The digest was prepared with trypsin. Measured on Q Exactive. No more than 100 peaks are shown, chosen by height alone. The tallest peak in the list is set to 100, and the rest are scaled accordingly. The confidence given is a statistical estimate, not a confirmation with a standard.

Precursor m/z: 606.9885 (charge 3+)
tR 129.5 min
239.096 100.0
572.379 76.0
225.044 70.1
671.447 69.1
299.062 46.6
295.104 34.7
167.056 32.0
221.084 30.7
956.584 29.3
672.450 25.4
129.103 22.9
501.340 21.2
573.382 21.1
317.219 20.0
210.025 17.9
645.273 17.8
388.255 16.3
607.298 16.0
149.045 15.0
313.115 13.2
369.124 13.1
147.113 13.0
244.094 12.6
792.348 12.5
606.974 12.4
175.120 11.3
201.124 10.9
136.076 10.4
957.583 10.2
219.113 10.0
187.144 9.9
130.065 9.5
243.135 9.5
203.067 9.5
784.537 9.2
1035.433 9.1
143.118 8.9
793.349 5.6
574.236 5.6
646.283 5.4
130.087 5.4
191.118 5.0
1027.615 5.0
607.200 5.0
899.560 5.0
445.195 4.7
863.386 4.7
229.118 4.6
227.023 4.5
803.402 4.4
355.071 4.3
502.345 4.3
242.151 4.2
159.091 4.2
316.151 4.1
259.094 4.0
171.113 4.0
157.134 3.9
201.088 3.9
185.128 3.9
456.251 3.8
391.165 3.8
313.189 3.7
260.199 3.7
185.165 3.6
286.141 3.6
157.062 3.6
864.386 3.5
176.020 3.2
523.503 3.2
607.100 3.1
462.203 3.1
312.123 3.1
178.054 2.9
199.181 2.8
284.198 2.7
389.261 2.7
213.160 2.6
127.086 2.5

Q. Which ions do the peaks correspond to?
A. 147.113 y(1)+ +K | 260.199 y(2)+ +L | 317.219 y(3)+ +G | 388.255 y(4)+ +A | 501.340 y(5)+ +L | 572.379 y(6)+ +A | 671.447 y(7)+ +V | 784.537 y(8)+ +I | 899.560 y(9)+ +D | 956.584 y(10)+ +G | 1027.615 y(11)+ +A | 203.067 b(2)+ +SD | 316.151 b(3)+ +I | 445.195 b(4)+ +E | 574.236 b(5)+ +E | 645.273 b(6)+ +A | 792.348 b(7)+ +F | 863.386 b(8)+ +A | 1035.433 b(10)+ +GD | 129.103 y(1)-H2O+ | 130.087 y(1)-NH3+ | 242.151 internal LAG | 244.094 internal AGD | 284.198 internal IVA | 286.141 internal GDI | 313.189 internal ALAG | 391.165 internal FAGD | 389.261 y(4)+ isotope | 502.345 y(5)+ isotope | 573.382 y(6)+ isotope | 672.450 y(7)+ isotope | 793.349 b(7)+ isotope | 864.386 b(8)+ isotope | 957.583 y(10)+ isotope

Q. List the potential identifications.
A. SDIEEAFAGDIVALAGLK (very high, 99%)

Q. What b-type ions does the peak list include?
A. b2, b3, b4, b5, b6, b7, b8 and b10.